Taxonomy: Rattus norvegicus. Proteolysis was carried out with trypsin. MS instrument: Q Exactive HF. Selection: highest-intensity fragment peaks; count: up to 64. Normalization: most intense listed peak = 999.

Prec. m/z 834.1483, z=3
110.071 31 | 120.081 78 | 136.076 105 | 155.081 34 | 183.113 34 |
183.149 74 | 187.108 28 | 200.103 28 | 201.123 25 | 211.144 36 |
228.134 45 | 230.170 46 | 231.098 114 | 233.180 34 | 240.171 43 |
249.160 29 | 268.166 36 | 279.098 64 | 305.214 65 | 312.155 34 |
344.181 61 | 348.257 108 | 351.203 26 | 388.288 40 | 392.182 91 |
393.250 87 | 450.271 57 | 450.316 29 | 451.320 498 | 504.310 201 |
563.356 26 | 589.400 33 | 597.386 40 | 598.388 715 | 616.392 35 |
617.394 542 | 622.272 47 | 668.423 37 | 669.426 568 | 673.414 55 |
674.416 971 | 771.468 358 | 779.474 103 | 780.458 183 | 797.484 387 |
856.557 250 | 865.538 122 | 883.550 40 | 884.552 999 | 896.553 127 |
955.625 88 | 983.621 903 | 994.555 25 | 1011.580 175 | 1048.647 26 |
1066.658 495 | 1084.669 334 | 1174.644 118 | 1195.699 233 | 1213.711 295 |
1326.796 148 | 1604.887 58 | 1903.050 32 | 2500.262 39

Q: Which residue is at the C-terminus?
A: The residue is lysine (K).

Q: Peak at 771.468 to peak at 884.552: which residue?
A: Measured gap 113.084 versus residue mass 113.084: a match to leucine or isoleucine (L/I).

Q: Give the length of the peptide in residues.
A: Length: 17 residues.

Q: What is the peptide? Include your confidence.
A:
1) [TMTpro]-QALGPLVTELYDVQAFK[TMTpro], almost certain

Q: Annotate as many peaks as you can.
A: [(884.552, "b6"), (674.416, "b4"), (983.621, "b7"), (598.388, "y2"), (669.426, "y3"), (617.394, "b3"), (451.320, "y1"), (1066.658, "b8-H2O"), (797.484, "y4"), (771.468, "b5"), (1084.669, "b8"), (1213.711, "b9"), (856.557, "a6"), (1195.699, "b9-H2O"), (504.310, "b2"), (780.458, "y4-NH3"), (1011.580, "y6"), (1326.796, "b10"), (896.553, "y5"), (1174.644, "y7"), (231.098, "int(TE)"), (136.076, "imm(Y)"), (779.474, "y4-H2O"), (392.182, "int(LYD)"), (955.625, "a7"), (120.081, "imm(F)"), (183.149, "int(PL-CO)"), (305.214, "tag ion"), (279.098, "int(YD)"), (344.181, "int(TEL)"), (1604.887, "b12"), (228.134, "int(VQ)"), (268.166, "int(LGP)"), (211.144, "int(PL)"), (155.081, "int(GP)"), (183.113, "int(VT-H2O)"), (589.400, "a3"), (1903.050, "b15"), (200.103, "int(QA)"), (994.555, "y6-NH3"), (201.123, "int(VT)")]